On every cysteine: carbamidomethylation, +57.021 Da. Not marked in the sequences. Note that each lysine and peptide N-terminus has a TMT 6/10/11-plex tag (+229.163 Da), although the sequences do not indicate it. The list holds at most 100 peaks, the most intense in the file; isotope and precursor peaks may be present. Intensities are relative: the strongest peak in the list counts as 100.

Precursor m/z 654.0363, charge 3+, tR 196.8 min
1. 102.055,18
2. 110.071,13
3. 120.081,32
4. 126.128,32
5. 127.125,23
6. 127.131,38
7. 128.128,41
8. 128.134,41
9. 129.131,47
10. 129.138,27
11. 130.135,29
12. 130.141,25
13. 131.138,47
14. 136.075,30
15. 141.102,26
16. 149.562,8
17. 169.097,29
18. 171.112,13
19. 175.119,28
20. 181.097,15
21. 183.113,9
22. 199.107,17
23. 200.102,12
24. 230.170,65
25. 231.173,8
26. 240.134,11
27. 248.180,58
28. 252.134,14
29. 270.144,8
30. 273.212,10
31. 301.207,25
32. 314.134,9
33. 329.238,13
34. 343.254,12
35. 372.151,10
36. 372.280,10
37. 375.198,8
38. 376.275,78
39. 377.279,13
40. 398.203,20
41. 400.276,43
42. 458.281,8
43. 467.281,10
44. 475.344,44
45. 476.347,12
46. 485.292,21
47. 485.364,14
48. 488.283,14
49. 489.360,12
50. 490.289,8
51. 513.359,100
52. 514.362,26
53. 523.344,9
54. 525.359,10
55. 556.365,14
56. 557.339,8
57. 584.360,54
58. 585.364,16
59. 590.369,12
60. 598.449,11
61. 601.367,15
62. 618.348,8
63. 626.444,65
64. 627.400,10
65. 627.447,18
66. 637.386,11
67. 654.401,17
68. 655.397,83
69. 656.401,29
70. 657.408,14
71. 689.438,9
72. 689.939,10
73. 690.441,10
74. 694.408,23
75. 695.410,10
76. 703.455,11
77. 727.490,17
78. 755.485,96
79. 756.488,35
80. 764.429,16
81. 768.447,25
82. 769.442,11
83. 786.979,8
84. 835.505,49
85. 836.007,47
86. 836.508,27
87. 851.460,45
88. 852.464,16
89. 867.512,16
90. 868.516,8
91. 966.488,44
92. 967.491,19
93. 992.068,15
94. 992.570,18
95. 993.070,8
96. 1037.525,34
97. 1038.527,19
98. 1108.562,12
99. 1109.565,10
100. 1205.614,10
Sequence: GLLIEPAAN[+0.9840]SYLLAER, 0.99
PTMs: deamidation on N9; Chemical formula: C86[13C]4H147N20[15N]O27; Theoretical neutral mass: 1959.0880 Da; Precursor mass error: -0.5 ppm; Matched intensity: 51%; Bond coverage: 13 of 15; Protein match: Protein-glutamine gamma-glutamyltransferase 2 (TGM2, A0A0B8RZZ6); Measured neutral mass: 1959.087 Da; Order not shown by the fragments: G1-L2, A14-E15
Fragment assignments: 175.12 -> y1, 375.20 -> y3, 488.28 -> y4, 601.37 -> y5, 764.43 -> y6, 851.46 -> y7, 966.49 -> y8, 1037.53 -> y9, 1108.56 -> y10, 1205.61 -> y11, 400.28 -> b2, 513.36 -> b3, 626.44 -> b4, 755.49 -> b5, 372.28 -> a2, 485.36 -> a3, 598.45 -> a4, 727.49 -> a5, 240.13 -> int PAA, 102.06 -> immonium E, 136.08 -> immonium Y, 230.17 -> intact tag, 126.13 -> tag reporter, 127.13 -> tag reporter, 127.13 -> tag reporter, 128.13 -> tag reporter, 128.13 -> tag reporter, 129.13 -> tag reporter, 129.14 -> tag reporter, 130.14 -> tag reporter, 130.14 -> tag reporter, 131.14 -> tag reporter, 231.17 -> intact tag isotope, 514.36 -> b3 isotope, 627.45 -> b4 isotope, 756.49 -> b5 isotope, 852.46 -> y7 isotope, 967.49 -> y8 isotope, 1038.53 -> y9 isotope, 1109.57 -> y10 isotope

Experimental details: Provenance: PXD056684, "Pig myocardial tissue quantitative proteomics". The sample comes from Sus scrofa domesticus. Sample details: strain: Large White; material: myocardial tissue. Peptides were generated by digestion with trypsin. Fragment spectra were generated by HCD and measured on Orbitrap Fusion.